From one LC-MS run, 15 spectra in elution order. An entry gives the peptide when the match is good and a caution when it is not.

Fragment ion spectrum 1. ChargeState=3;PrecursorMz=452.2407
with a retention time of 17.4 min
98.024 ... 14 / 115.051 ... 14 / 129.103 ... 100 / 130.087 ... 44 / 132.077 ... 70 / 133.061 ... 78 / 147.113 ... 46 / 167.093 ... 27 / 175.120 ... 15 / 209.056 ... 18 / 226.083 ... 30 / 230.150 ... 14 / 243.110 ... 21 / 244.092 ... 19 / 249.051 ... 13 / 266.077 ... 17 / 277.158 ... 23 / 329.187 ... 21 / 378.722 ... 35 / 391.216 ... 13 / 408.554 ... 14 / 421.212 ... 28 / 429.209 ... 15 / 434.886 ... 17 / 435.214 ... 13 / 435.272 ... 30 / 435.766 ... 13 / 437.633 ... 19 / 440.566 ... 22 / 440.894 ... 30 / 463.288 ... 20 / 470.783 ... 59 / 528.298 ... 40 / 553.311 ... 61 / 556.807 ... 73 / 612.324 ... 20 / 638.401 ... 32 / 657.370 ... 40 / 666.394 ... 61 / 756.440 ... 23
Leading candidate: NQGDALVH(+57.02)STKK - 90%
Modified residues: carbamidomethylation on H8
Calculated mass: 1353.7001 Da
Mass error: +0.1 ppm
Residues whose order the peaks leave open: N1-Q2, A5-L6, S9-K11
Peaks accounted for:
- y1 +K, 147.113
- y4 +STK, 463.288
- y5 +H(+57.02), 657.370
- y5(2+), 329.187
- y6 +V, 756.440
- y6(2+), 378.722
- y8(2+) +AL, 470.783
- y9(2+) +D, 528.298
- y10(2+) +G, 556.807
- b2 +NQ, 243.110
- y1-H2O, 129.103
- y1-NH3, 130.087
- y11-NH3(2+), 612.324
- b2-NH3, 226.083
- int. GDA, 244.092

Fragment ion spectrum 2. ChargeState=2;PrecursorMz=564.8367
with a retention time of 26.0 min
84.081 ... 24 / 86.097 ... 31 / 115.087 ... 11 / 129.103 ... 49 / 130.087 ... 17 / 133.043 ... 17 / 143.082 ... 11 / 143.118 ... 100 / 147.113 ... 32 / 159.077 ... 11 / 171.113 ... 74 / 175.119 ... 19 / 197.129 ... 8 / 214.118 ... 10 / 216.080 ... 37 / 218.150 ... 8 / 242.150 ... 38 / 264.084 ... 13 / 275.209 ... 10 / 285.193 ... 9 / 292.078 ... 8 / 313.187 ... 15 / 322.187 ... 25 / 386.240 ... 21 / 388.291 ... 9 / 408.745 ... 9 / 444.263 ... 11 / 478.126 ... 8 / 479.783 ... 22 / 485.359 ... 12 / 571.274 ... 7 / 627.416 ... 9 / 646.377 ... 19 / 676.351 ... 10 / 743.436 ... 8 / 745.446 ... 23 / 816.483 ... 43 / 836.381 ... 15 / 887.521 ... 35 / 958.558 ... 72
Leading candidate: no peptide assigned

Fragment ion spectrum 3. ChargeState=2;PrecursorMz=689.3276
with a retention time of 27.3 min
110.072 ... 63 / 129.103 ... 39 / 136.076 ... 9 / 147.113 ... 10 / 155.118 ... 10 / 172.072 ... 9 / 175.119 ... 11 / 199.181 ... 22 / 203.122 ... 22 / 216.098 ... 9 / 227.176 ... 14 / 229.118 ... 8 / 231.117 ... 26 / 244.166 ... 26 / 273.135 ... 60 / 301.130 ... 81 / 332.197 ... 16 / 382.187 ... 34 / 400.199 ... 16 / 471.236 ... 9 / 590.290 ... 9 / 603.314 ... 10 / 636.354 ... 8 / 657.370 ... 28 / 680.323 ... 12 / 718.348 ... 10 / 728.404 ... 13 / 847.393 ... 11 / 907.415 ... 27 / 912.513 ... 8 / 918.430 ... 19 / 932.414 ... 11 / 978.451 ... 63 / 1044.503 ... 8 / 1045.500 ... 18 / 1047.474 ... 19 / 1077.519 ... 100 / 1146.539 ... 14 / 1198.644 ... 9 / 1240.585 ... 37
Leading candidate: VMVEAEQAADASR at M+1 - 99%
Modified residues: none
Calculated mass: 1375.6402 Da
Residues whose order the peaks leave open: V1-M2, A8-S12
Peaks accounted for:
- y1 +R, 175.119
- y6, 590.290
- y7 +Q, 718.348
- y8 +E, 847.393
- y9 +A, 918.430
- y10 +E, 1047.474
- y11 +V, 1146.539
- b2 +VM, 231.117
- a2, 203.122

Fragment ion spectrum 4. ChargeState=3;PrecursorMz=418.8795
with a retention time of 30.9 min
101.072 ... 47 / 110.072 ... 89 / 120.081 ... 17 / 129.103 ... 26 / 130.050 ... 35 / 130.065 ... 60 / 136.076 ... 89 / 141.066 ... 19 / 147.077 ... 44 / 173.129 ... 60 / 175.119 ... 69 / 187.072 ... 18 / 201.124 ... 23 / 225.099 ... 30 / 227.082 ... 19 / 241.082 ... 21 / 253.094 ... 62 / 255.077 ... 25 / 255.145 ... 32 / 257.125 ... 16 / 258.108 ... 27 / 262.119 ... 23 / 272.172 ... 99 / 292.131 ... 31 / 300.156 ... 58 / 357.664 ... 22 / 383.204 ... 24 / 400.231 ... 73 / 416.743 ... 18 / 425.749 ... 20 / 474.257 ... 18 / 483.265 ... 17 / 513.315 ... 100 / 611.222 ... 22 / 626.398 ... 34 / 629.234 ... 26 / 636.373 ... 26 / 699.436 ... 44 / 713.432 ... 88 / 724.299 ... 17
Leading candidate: SW(+15.99)DHSIIQPR - 60%; SW(+15.99)DHSILQPR - 15%
I/L variants: identical fragment masses.
Peaks accounted for for the first candidate:
- y1 +R, 175.119
- y2 +P, 272.172
- y3 +Q, 400.231
- y4 +I, 513.315
- y5 +I, 626.398
- y6 +S, 713.432
- y7(2+) +H, 425.749
- y8(2+) +D, 483.265
- b5, 629.234
- y2-NH3, 255.145
- y3-NH3, 383.204
- y7-H2O(2+), 416.743
- y8-H2O(2+), 474.257
- b5-H2O, 611.222
- a2, 262.119
- int. SI-CO, 173.129
- int. SI, 201.124
- int. HS, 225.099
- int. DH, 253.094
- Q immonium, 101.072
- H immonium, 110.072

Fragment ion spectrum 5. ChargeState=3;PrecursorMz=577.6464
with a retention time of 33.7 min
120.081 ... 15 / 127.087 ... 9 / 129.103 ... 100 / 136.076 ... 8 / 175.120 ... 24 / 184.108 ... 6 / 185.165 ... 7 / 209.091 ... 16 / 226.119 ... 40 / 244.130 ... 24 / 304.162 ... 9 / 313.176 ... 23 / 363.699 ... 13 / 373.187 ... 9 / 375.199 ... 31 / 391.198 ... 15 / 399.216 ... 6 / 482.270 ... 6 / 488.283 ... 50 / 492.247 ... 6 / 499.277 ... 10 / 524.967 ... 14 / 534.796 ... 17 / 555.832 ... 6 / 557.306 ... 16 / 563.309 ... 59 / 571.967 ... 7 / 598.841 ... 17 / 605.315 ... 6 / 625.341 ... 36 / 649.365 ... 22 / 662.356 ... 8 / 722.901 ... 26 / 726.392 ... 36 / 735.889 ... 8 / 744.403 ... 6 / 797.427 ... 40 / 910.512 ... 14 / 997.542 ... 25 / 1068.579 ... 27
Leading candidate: DKFTK(+43.01)ASLATHIAER - 75%; DK(+43.01)FTKASLATHIAER - 5%
Same sequence; the site is what is uncertain.
Peaks accounted for for the first candidate:
- y1 +R, 175.120
- y2 +E, 304.162
- y3 +A, 375.199
- y4 +I, 488.283
- y5 +H, 625.341
- y5(2+), 313.176
- y6 +T, 726.392
- y6(2+), 363.699
- y7 +A, 797.427
- y7(2+), 399.216
- y8 +L, 910.512
- y9 +S, 997.542
- y9(2+), 499.277
- y10 +A, 1068.579
- y10(2+), 534.796
- y13(2+) +FTK(+43.01), 744.403
- b2 +DK, 244.130
- b3 +F, 391.198
- b4 +T, 492.247
- y12-NH3(2+), 662.356
- y13-NH3(2+), 735.889
- b2-H2O, 226.119
- b3-H2O, 373.187
- precursor-NH3(3+), 571.967
- F immonium, 120.081

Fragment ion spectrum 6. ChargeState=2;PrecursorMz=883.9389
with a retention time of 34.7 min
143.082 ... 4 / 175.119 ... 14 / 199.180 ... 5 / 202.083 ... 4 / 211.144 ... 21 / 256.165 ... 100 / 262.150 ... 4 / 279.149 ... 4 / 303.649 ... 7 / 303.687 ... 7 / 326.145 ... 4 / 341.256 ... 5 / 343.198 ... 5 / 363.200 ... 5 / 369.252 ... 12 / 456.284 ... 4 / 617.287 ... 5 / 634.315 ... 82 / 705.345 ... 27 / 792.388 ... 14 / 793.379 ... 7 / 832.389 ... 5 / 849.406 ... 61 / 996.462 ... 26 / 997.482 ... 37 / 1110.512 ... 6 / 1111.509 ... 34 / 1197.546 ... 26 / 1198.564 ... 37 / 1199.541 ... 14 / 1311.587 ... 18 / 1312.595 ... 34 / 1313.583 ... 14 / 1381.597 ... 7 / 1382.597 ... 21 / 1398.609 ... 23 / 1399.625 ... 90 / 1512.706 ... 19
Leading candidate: unidentified

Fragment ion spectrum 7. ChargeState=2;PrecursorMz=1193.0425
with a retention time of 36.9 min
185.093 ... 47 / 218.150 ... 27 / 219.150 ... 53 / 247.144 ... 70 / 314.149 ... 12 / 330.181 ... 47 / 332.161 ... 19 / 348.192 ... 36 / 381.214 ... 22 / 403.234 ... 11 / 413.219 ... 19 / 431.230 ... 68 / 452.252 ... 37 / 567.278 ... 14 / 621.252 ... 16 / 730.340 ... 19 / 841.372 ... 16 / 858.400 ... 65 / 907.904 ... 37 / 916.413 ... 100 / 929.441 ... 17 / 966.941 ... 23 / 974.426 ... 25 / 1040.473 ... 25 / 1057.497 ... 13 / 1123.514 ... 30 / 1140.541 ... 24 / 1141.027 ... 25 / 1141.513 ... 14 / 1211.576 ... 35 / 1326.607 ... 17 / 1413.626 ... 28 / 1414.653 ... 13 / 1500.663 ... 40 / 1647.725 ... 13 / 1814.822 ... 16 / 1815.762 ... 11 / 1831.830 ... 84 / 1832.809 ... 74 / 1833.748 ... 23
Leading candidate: VFSTQAFNNDAMQAQYDAYAK at M+2 - 90%
Modified residues: none
Calculated mass: 2382.0587 Da
Residues whose order the peaks leave open: V1-F2, S3-M12, A20-K21
Peaks accounted for:
- y2 +AK, 218.150
- y3 +Y, 381.214
- y4 +A, 452.252
- y5 +D, 567.278
- y6 +Y, 730.340
- y7 +Q, 858.400
- y8 +A, 929.441
- y9 +Q, 1057.497
- b2 +VF, 247.144
- y7-NH3, 841.372
- y9-NH3, 1040.473
- a2, 219.150

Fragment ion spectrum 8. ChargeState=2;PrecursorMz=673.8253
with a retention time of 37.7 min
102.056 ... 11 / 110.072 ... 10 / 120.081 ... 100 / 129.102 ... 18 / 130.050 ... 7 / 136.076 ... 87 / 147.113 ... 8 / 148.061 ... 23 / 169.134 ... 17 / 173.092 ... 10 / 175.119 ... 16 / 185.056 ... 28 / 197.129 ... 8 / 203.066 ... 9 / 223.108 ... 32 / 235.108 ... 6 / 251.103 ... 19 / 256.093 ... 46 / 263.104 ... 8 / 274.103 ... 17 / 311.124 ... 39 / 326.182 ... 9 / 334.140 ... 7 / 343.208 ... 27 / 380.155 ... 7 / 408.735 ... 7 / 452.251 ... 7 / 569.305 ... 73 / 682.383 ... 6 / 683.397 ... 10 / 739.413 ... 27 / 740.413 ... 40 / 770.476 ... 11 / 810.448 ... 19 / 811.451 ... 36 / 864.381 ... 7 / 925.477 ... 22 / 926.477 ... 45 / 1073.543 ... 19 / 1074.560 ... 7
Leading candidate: DSAFDAGLPEPAR at M+1 - 99%
Modified residues: none
Calculated mass: 1344.6310 Da
Residues whose order the peaks leave open: D1-S2, P9-E10, P11-A12
Peaks accounted for:
- y1 +R, 175.119
- y3 +PA, 343.208
- y5 +PE, 569.305
- y6 +L, 682.383
- y7 +G, 739.413
- y8 +A, 810.448
- y9 +D, 925.477
- b2 +DS, 203.066
- b3 +A, 274.103
- y3-NH3, 326.182
- b2-H2O, 185.056
- b3-H2O, 256.093
- int. FD-CO, 235.108
- int. FD, 263.104
- int. AFD, 334.140
- E immonium, 102.056
- F immonium, 120.081
- y7 13C, 740.413
- y8 13C, 811.451
- y9 13C, 926.477

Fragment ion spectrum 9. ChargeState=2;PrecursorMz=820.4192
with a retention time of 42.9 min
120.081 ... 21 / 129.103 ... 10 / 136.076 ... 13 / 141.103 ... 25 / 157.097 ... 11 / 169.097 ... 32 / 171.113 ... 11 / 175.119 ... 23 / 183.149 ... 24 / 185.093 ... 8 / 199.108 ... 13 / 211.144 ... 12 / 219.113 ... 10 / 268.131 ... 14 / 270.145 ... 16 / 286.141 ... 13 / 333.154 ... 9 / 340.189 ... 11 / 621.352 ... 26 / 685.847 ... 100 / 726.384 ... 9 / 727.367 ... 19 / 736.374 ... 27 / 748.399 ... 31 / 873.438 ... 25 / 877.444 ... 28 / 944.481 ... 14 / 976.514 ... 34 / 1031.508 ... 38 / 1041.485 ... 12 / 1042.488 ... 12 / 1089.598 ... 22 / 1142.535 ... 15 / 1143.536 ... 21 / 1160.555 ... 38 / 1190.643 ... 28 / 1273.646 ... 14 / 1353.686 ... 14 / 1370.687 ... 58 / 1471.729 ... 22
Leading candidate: no confident match

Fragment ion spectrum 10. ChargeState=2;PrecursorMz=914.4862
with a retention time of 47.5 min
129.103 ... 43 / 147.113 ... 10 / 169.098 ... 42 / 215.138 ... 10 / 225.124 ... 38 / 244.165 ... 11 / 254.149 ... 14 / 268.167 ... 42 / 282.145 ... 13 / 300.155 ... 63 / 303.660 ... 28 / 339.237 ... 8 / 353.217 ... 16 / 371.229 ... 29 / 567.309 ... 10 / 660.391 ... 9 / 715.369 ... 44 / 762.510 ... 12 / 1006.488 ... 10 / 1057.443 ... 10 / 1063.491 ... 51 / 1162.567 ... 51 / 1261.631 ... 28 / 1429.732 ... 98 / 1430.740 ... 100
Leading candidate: no confident match

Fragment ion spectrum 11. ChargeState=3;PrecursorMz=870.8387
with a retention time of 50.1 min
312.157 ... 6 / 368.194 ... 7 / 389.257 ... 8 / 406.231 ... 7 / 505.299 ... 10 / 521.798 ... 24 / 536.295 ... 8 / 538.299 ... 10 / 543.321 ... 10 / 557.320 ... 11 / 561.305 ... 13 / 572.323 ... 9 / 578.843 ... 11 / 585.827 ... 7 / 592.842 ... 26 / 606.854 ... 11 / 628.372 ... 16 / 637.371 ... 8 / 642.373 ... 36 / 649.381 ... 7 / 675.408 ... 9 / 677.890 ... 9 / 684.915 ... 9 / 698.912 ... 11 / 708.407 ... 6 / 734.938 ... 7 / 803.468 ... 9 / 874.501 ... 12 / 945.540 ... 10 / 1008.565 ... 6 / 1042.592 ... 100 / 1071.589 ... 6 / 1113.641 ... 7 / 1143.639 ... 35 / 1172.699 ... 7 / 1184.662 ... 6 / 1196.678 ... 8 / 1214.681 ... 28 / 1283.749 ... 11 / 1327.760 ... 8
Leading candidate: K(+14.02)FVGDKPDVIVAIATPAAQSVVAATK - 25%; KFVGD(+14.02)KPDVIVAIATPAAQSVVAATK - 15%
Same sequence; the site is what is uncertain.
Peaks accounted for for the first candidate:
- y7, 675.408
- y8 +Q, 803.468
- y9 +A, 874.501
- y10 +A, 945.540
- y11 +P, 1042.592
- y11(2+), 521.798
- y12 +T, 1143.639
- y12(2+), 572.323
- y13 +A, 1214.681
- y14 +I, 1327.760
- b3 +K(+14.02)FV, 389.257
- b5 +GD, 561.305
- b10, 1113.641
- b10(2+), 557.320
- b11(2+) +V, 606.854
- b12 +A, 1283.749
- b12(2+), 642.373
- b13(2+) +I, 698.912
- y13-H2O, 1196.678
- int. PDV, 312.157
- int. PAAQ, 368.194

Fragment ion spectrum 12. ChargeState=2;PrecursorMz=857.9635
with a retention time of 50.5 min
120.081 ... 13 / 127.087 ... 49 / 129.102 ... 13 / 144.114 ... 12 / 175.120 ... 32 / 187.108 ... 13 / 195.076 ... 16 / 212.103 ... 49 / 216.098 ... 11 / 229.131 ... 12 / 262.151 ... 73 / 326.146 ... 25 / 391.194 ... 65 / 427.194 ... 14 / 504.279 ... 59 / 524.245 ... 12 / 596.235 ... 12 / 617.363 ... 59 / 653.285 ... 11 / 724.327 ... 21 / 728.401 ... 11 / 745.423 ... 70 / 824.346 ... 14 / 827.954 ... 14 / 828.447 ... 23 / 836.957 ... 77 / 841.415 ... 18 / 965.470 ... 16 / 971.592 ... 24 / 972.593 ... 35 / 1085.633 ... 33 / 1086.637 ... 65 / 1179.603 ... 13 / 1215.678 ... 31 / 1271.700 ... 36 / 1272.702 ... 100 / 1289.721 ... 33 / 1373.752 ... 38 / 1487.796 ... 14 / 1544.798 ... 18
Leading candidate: K(+43.01)GNTGENLLQLLESR - 65%; (+43.01)-KGNTGENLLQLLESR - 20%
Same sequence; the site is what is uncertain.
Peaks accounted for for the first candidate:
- y1 +R, 175.120
- y2 +S, 262.151
- y3 +E, 391.194
- y4 +L, 504.279
- y5 +L, 617.363
- y6 +Q, 745.423
- y8 +LL, 971.592
- y9 +N, 1085.633
- y11 +GE, 1271.700
- b2 +K(+43.01)G, 229.131
- y6-NH3, 728.401
- b2-NH3, 212.103
- b3-NH3, 326.146
- b4-NH3, 427.194
- a1, 144.114
- int. NT, 216.098

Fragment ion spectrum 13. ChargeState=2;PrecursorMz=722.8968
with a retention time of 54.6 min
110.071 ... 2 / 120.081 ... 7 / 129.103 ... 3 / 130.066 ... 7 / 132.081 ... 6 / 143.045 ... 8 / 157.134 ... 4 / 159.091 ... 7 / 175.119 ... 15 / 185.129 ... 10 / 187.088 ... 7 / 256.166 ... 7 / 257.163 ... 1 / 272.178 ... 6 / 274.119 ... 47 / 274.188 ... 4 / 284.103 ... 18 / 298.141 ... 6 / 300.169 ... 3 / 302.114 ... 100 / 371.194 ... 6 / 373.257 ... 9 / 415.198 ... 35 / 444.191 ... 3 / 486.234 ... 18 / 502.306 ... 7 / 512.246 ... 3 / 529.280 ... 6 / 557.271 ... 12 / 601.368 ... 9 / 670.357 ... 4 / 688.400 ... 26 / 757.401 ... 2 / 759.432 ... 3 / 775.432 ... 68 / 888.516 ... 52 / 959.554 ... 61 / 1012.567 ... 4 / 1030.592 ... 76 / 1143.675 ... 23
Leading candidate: EWLGALSSVE(+14.02)LAR - 45%; EWLAGLSSVE(+14.02)LAR - 10%
The peaks leave doubt about the order of one residue pair.
Peaks accounted for for the first candidate:
- y1 +R, 175.119
- y5, 601.368
- y6 +S, 688.400
- y7 +S, 775.432
- y8 +L, 888.516
- y9 +A, 959.554
- b4, 486.234
- b5 +A, 557.271
- b6 +L, 670.357
- a5, 529.280
- int. AL-CO, 157.134
- int. AL, 185.129
- int. WL-CO, 272.178
- int. WL, 300.169
- W immonium, 159.091

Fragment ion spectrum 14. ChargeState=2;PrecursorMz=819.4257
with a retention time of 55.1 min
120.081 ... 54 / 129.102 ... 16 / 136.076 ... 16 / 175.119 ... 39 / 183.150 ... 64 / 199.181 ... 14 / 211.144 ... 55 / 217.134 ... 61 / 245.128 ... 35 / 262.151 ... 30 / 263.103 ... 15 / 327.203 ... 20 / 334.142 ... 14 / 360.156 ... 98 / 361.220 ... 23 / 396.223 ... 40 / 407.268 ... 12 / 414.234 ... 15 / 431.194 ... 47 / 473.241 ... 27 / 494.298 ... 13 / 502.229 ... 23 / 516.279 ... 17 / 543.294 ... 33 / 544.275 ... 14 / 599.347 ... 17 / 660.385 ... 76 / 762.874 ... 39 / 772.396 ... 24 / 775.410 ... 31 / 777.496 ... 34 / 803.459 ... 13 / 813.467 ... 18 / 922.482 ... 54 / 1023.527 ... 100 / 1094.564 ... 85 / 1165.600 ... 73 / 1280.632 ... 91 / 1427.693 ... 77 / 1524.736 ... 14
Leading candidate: unassigned

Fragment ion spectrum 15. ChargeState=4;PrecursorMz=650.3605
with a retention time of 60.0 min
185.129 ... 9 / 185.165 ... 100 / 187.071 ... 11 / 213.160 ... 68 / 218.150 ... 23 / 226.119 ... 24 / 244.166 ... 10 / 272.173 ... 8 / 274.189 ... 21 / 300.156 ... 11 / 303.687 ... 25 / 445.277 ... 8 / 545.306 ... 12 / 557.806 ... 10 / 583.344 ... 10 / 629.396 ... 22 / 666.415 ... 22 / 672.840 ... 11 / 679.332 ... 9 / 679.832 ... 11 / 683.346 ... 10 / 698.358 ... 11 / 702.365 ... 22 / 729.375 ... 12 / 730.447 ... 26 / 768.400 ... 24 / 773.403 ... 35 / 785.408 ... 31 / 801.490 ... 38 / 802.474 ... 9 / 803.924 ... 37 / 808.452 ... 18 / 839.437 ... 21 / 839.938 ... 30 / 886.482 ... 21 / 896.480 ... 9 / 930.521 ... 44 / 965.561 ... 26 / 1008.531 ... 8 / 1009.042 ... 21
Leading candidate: VLLADAPQLAAGLAENVEATALNIAK plus a sodium ion in place of a proton (+21.982 Da), site not determined - 90%
Peaks accounted for:
- y2 +AK, 218.150
- y4 +NI, 445.277
- y6 +AL, 629.396
- y7 +T, 730.447
- y8 +A, 801.490
- y9 +E, 930.521
- y13(2+), 683.346
- y15(2+) +GL, 768.400
- y16(2+) +A, 803.924
- y17(2+) +A, 839.437
- y20(2+) +PQL, 1008.531
- b2 +VL, 213.160
- b6, 583.344
- b8 +PQ, 808.452
- a2, 185.165
- int. LA, 185.129
- int. AD, 187.071
- int. PQ, 226.119
- int. LAD, 300.156
- y17(2+) 13C, 839.938

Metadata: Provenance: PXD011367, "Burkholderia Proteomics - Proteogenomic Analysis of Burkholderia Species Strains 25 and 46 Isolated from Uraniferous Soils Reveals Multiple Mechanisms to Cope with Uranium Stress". Source organism: Burkholderia sp. H5.7(2011). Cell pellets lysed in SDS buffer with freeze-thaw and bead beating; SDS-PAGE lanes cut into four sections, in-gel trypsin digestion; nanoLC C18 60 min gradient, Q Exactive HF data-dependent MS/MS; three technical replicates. The sample: strain: SRS-46; genome: SAMN08567954; material: cells; treatment: untreated (no uranium); dose: 0 µM uranium; time: 1 day; medium: 4 M medium with 0.04% yeast extract. Digestion: trypsin.